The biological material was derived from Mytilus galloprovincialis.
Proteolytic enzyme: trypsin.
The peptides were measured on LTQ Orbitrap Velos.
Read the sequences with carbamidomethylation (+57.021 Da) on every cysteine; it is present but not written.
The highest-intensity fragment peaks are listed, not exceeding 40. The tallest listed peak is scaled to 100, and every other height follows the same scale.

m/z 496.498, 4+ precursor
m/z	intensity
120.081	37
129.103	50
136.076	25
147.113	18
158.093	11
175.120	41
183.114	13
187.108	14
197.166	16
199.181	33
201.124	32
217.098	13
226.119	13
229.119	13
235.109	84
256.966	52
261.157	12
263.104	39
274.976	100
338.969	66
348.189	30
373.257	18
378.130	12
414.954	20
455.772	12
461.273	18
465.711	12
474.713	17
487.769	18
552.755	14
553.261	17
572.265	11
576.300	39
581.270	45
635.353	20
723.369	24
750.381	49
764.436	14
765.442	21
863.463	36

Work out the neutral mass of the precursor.
1981.963 Da, i.e. (m/z − 1.00728) × 4.

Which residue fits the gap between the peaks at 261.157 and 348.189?
The step is 87.032; serine (S) has residue mass 87.032 and matches it.

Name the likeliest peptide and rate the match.
1. GIHGEHTESVGGVFDISNK | confident, 99%

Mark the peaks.
imm F = 120.081 | y1-H2O+ = 129.103 | y1+ = 147.113 | y2+ = 261.157 | y3+ = 348.189 | y4+ = 461.273 | b9-H2O++ = 465.711 | b9++ = 474.713 | b11++ = 552.755 | b11++ isotope = 553.261 | b12-H2O++ = 572.265 | y5+ = 576.300 | b12++ = 581.270 | y6+ = 723.369

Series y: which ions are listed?
y1, y2, y3, y4, y5 and y6.